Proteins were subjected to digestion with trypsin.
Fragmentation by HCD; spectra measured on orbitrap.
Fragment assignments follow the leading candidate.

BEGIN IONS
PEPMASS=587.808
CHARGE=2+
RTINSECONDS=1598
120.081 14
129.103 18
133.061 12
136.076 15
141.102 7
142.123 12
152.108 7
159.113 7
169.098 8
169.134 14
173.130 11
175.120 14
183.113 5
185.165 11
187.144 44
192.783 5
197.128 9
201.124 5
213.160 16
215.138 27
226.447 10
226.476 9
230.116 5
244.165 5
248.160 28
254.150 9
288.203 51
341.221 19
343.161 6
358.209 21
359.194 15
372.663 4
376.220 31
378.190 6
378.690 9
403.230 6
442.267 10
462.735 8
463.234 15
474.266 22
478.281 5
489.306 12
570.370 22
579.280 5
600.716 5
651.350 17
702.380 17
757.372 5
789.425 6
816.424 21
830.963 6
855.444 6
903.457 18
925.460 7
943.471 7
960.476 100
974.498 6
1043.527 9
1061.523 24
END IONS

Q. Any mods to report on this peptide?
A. Modifications to report: none.

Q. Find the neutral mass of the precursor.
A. 1173.601 Da, from (m/z − 1.00728) × 2.

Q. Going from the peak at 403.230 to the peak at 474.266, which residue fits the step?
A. A difference of 71.036 is observed; it matches alanine (A), residue mass 71.037.

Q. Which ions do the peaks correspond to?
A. y1+ (175.120); y2+ (288.203); y3+ (403.230); y4+ (474.266); y6+ (702.380); y7+ (816.424); y8+ (903.457); y9+ (960.476); y10+ (1061.523); b2+ (215.138); b4+ (359.194); b2-H2O+ (197.128); b3-H2O+ (254.150); a2+ (187.144); a3+ (244.165); int(NDL) (343.161)

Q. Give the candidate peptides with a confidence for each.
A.
1) LTGSNDLADLR - high

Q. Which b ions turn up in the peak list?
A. b2 and b4.